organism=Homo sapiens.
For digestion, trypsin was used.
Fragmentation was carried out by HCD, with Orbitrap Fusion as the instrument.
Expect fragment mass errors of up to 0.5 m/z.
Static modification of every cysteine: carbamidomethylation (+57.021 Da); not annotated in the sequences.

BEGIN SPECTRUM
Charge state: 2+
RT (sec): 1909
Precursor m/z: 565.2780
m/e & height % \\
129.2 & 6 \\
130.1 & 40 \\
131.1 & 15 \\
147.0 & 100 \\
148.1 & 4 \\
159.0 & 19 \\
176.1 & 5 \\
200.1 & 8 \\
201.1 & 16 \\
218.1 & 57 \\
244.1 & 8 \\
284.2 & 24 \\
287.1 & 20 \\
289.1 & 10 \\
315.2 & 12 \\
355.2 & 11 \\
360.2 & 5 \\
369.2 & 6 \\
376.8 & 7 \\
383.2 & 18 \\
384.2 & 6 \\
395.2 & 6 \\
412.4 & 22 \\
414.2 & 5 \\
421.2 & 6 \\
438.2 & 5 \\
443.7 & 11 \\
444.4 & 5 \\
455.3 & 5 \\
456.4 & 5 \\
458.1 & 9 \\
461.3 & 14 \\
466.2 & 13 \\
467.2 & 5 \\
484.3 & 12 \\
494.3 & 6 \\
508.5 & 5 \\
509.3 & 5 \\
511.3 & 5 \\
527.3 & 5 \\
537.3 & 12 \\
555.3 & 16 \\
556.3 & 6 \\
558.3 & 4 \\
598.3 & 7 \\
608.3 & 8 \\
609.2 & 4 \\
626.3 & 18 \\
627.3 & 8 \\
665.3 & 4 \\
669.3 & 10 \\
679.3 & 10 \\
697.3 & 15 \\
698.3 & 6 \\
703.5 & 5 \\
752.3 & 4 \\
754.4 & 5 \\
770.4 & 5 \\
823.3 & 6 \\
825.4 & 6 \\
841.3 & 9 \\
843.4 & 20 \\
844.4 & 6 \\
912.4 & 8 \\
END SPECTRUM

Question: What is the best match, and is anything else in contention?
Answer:
1. KEPGDQEGAAK, probability 98%

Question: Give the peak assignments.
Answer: y1-H2O at 129.2 | y1-NH3 at 130.1 | y1 at 147.0 | y2-H2O at 200.1 | y2-NH3 at 201.1 | y2 at 218.1 | y3 at 289.1 | b3 at 355.2 | b4-NH3 at 395.2 | b4 or b8-H2O^2 at 412.4 | b5-H2O at 509.3 | b5 at 527.3 | b8-H2O at 823.3 | b8 at 841.3 | b9 at 912.4

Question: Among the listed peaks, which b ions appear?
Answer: b3, b5, b8 and b9.

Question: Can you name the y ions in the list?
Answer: y1, y2 and y3.

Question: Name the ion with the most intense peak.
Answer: m/z 147.0 is y1: the last residue (K), charge 1+.